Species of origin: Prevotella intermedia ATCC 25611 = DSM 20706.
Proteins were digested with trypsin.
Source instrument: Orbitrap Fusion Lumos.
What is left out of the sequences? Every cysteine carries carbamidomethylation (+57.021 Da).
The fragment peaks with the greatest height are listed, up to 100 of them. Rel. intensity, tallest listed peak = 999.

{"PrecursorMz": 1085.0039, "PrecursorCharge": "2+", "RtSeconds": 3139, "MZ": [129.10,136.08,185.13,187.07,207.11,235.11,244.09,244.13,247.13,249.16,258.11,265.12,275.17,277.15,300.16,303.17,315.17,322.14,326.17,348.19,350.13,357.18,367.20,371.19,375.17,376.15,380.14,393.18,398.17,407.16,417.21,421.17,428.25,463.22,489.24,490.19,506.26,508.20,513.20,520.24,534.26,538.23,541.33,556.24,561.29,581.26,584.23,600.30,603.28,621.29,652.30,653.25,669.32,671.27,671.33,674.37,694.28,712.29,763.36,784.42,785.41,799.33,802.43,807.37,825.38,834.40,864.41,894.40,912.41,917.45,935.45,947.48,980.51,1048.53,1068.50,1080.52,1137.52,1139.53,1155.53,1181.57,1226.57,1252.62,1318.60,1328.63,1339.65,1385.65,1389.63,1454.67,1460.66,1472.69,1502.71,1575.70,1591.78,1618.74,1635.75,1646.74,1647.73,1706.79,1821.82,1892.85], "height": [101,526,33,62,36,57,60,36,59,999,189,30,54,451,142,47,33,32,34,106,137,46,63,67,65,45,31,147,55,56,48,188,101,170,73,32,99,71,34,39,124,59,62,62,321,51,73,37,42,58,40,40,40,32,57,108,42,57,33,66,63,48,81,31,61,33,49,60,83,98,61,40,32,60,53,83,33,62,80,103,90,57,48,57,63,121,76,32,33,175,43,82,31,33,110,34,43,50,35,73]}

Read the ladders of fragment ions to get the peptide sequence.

Precursor m/z = 1085.0039, charge = 2+, neutral mass = 2167.993 Da.

Reading the y ions from the C-terminus, with water plus a proton (19.018) as the start:
y2 247.13: +228.11 = tentatively D + L/I, or E + V, or M + P, order unknown
y 561.29: +314.16 = tentatively K + W, order unknown
y 674.37: +113.08 = L/I
y 802.43: +128.06 = Q
y 917.45: +115.02 = D
y 1080.52: +163.07 = Y
y 1181.57: +101.05 = T
y 1328.63: +147.06 = F
y 1385.65: +57.02 = G
y 1472.69: +87.04 = S
y 1635.75: +163.06 = Y
y 1706.79: +71.04 = A
y 1821.82: +115.03 = D
y 1892.85: +71.03 = A
Last y ion to MH+: 276.15 = tentatively L/I + Y, order unknown

b series from the N-terminal end, starting value H+ (1.007):
b2 277.15: +276.14 = tentatively L/I + Y, order unknown
b3 348.19: +71.04 = A
b4 463.22: +115.03 = D
b5 534.26: +71.04 = A

Partial sequence: [276.14]ADAYSGFTYDQL[314.16][228.11]. Each L may be isoleucine.

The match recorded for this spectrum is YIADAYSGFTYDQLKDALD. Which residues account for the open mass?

Gap 276.14 -> YI (276.147)
Gap 314.16 -> KDA (314.159)
Gap 228.11 -> LD (228.111)
Calculated mass 2167.995 Da; observed 2167.993 Da.

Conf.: very strong
Fragment ions:
247.13,y2
561.29,y5
674.37,y6
802.43,y7
917.45,y8
1080.52,y9
1181.57,y10
1328.63,y11
1385.65,y12
1472.69,y13
1635.75,y14
1706.79,y15
1821.82,y16
1892.85,y17
277.15,b2
348.19,b3
463.22,b4
534.26,b5
300.16,y3-H2O
784.42,y7-H2O
785.41,y7-NH3
1454.67,y13-H2O
249.16,a2
506.26,a5
185.13,internal IA
187.07,internal AD
207.11,internal AY-CO
235.11,internal AY
244.09,internal DQ
244.13,internal KD
258.11,internal ADA
265.12,internal TY
315.17,internal KDA
322.14,internal AYS
350.13,internal DAY
357.18,internal DQL
371.19,internal IADA
380.14,internal TYD
393.18,internal SGFT
407.16,internal YDQ
421.17,internal ADAY
428.25,internal LKDA
508.20,internal TYDQ
520.24,internal YDQL
136.08,immonium Y